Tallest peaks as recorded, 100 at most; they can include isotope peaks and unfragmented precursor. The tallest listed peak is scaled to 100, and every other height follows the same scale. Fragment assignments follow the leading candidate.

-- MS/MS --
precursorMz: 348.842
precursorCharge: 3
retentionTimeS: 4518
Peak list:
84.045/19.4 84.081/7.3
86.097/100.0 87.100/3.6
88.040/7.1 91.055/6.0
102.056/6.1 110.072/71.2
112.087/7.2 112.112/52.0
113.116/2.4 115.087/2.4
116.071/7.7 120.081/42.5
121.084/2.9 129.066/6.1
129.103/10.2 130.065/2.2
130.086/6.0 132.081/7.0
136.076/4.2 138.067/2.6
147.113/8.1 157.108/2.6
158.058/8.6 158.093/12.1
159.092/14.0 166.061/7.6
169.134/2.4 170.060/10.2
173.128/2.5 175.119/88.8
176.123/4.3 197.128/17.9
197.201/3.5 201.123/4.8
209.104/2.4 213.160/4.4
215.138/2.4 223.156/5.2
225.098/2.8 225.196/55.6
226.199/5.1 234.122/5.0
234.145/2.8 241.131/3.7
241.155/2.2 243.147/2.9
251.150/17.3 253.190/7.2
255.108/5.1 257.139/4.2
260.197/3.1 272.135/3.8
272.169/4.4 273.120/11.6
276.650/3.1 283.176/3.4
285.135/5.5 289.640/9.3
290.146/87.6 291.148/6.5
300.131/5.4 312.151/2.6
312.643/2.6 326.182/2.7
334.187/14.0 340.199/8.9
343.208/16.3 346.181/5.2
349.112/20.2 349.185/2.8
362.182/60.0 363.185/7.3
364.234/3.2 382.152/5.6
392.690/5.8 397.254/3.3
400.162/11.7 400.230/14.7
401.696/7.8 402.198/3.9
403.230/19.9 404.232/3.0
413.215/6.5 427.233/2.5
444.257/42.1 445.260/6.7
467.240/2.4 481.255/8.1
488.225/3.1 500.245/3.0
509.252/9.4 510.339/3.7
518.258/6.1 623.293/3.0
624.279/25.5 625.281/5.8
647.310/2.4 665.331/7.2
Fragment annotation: y1 175.119 | y2 290.146 | y3 403.230 | y4 518.258 | y5 665.331 | y6 2+ 401.696 | y1-H2O 157.108 | y1-NH3 158.093 | y2-H2O 272.135 | y2-NH3 273.120 | y4-H2O 500.245 | y5-H2O 647.310 | y6-H2O 2+ 392.690 | b3-H2O 362.182 | b4-H2O 509.252 | b5-H2O 624.279 | b5-H2O 2+ 312.643 | a1 102.056 | a2 215.138 | int. IH-CO 223.156 | int. IH 251.150 | int. HF-CO 257.139 | int. HF 285.135 | int. HFD 400.162 | imm(E-H2O) 84.045 | imm(L/I) 86.097 | imm(D) 88.040 | imm(H) 110.072 | imm(R-NH3) 112.087 | imm(F) 120.081 | imm(L/I) 13C 87.100 | imm(F) 13C 121.084 | y1 13C 176.123 | y2 13C 291.148 | b3-H2O 13C 363.185 | y6 2+ 13C 402.198 | y3 13C 404.232 | b5-H2O 13C 625.281
Proposed sequence: EIHFDLDR
Probability: 99%
Chemical formula: C46H69N13O15; Explained intensity: 58%; Bond coverage: 6 of 7; Residues whose order the peaks leave open: E1-I2

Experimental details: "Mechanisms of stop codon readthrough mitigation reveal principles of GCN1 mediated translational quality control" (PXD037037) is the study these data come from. Organisms in this study: Caenorhabditis elegans and Homo sapiens. Proteins were cut into peptides with trypsin. Spectra were acquired by HCD fragmentation; the instrument was Q Exactive HF.